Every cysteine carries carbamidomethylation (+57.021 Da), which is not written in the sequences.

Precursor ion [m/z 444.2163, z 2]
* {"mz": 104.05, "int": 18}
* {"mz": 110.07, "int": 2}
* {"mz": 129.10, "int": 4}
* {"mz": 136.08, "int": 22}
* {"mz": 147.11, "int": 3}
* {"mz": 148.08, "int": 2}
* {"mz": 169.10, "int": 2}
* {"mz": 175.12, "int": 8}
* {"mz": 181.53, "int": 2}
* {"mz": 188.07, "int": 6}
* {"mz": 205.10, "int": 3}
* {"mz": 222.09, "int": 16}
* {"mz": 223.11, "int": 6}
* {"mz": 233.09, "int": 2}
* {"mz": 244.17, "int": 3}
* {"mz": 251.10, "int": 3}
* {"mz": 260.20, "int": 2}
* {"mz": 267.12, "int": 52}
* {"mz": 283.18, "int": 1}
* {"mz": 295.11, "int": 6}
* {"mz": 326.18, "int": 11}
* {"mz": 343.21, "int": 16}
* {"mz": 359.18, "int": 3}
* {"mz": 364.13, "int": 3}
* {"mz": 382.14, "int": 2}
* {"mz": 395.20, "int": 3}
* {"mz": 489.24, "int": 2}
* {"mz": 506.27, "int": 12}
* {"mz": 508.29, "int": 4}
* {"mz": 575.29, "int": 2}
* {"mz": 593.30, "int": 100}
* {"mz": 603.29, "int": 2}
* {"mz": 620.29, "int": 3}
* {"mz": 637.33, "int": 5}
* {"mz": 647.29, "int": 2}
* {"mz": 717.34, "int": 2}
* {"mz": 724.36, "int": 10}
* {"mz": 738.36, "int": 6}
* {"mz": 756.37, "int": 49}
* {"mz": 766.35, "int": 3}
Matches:
1. YSELYGR [99%]
Mods: none; Intensity explained: 16%; Bonds covered: 5 of 6; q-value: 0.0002; Protein: Transcription initiation factor TFIID subunit 3 (TAF3, Q5VWG9); Position in protein: 52-58; Species: Homo sapiens; Measured neutral mass: 886.418 Da; Residues whose order the peaks leave open: Y5-G6
Assigned peaks: immonium Y at 136.08, y(1) at 175.12, a(2) at 223.11, b(2)-18 at 233.09, b(2) at 251.10, y(3) at 395.20, y(4) at 508.29, y(5) at 637.33, y(6) at 724.36
Likely co-fragmented peptide: MYSYPAR/2 at m/z 444.21, with b(2) at 295.11, y(3) at 343.21, b(3) at 382.14, y(4) at 506.27, y(5) at 593.30, y(6) at 756.37

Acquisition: Sample species: Homo sapiens. Experimental condition: strain: JVM2; material: nuclear protein extract; genotype: BioID2 only (control); treatment: doxycycline 0.1 ug/mL and biotin 50 uM; time: 24 h; extract: streptavidin pull-down of biotinylated proteins. enzyme=trypsin. The mass spectrometer used was Orbitrap Fusion Lumos, with HCD as the fragmentation method.